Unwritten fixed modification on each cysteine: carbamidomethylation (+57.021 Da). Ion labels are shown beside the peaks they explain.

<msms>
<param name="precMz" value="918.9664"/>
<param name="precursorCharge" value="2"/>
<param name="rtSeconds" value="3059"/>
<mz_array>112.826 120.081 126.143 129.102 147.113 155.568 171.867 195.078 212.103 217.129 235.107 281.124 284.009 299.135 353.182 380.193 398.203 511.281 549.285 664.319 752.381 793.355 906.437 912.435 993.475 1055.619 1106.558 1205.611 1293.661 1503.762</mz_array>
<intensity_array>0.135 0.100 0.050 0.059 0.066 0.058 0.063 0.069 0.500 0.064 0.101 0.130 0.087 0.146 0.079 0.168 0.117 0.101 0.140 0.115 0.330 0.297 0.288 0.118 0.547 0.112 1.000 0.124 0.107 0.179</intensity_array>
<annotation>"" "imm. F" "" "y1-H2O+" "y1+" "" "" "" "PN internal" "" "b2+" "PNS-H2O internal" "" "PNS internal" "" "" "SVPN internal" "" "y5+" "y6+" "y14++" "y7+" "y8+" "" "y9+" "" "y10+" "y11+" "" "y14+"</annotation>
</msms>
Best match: FSVPNSVLSLEDSESVK (0.99)
Mods: none
Monoisotopic mass: 1835.9153 Da
Precursor error: +1.6 ppm
Bond coverage: 10 of 16
Protein: Uncharacterized protein C3orf20 (C3orf20, Q8ND61)
Protein positions: 831-847
Taxon: Homo sapiens

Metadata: The origin of the sample is Homo sapiens. Proteolytic enzyme: trypsin. Fragmentation by HCD.